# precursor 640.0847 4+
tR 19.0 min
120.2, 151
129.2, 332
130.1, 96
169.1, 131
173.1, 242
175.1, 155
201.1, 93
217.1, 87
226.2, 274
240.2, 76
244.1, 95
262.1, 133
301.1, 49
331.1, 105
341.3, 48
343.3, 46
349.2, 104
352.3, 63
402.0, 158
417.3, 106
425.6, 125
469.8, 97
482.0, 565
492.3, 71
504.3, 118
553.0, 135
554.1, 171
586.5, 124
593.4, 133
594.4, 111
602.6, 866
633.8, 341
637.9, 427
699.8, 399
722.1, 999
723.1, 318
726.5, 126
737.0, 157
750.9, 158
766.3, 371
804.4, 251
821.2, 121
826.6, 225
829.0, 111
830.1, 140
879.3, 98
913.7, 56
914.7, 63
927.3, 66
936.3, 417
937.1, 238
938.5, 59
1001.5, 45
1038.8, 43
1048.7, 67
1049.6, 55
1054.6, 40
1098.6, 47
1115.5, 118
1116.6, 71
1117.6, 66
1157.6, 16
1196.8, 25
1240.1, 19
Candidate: FNSLPKPDSEPAAPVGYKRPGSSR
ID confidence: 99%
Mods: none; Chemical formula: C113H177N33O35; Error: +0.5 ppm; Bonds covered: 9 of 23; Protein: Pleckstrin homology domain-containing family G member 3 (Plekhg3, Q4VAC9); Position in protein: 878-901; Protein's organism: Mus musculus; Neutral mass: 2556.310 Da
Interpreted peaks:
120.2, 151 "immonium F"
129.2, 332 "none"
130.1, 96 "none"
169.1, 131 "none"
173.1, 242 "none"
175.1, 155 "y(1)"
201.1, 93 "none"
217.1, 87 "none"
226.2, 274 "none"
240.2, 76 "none"
244.1, 95 "b(2)-H2O or y(2)-H2O"
262.1, 133 "y(2) or b(2)"
301.1, 49 "none"
331.1, 105 "b(3)-H2O or y(3)-H2O"
341.3, 48 "none"
343.3, 46 "none"
349.2, 104 "y(3) or b(3)"
352.3, 63 "none"
402.0, 158 "none"
417.3, 106 "none"
425.6, 125 "y(12)+++"
469.8, 97 "none"
482.0, 565 "y(14)+++"
492.3, 71 "none"
504.3, 118 "y(9)++"
553.0, 135 "none"
554.1, 171 "y(10)++ or y(16)+++"
586.5, 124 "none"
593.4, 133 "none"
594.4, 111 "none"
602.6, 866 "y(11)++"
633.8, 341 "none"
637.9, 427 "y(12)++"
699.8, 399 "y(20)+++"
722.1, 999 "y(14)++"
723.1, 318 "none"
726.5, 126 "b(14)++"
737.0, 157 "none"
750.9, 158 "none"
766.3, 371 "none"
804.4, 251 "b(16)++ or y(23)+++"
821.2, 121 "y(16)-H2O++"
826.6, 225 "none"
829.0, 111 "none"
830.1, 140 "y(16)++"
879.3, 98 "none"
913.7, 56 "none"
914.7, 63 "none"
927.3, 66 "none"
936.3, 417 "y(18)++"
937.1, 238 "none"
938.5, 59 "none"
1001.5, 45 "none"
1038.8, 43 "none"
1048.7, 67 "y(20)++"
1049.6, 55 "none"
1054.6, 40 "none"
1098.6, 47 "b(10)-NH3"
1115.5, 118 "b(10)"
1116.6, 71 "b(10) 13C"
1117.6, 66 "none"
1157.6, 16 "none"
1196.8, 25 "y(23)-H2O++"
1240.1, 19 "none"

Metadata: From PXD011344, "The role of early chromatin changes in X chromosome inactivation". In terms of species, the sample is from Mus musculus. Experimental condition: strain: TX1072 female embryonic stem cell line or derived clone; material: embryonic stem cell nuclear extract; extract: anti-FLAG immunoprecipitation, on-bead digest. Proteins were subjected to digestion with trypsin. Spectra were acquired by HCD fragmentation; the instrument was Orbitrap Fusion. Fragment masses are of low resolution, good to about 0.5 m/z.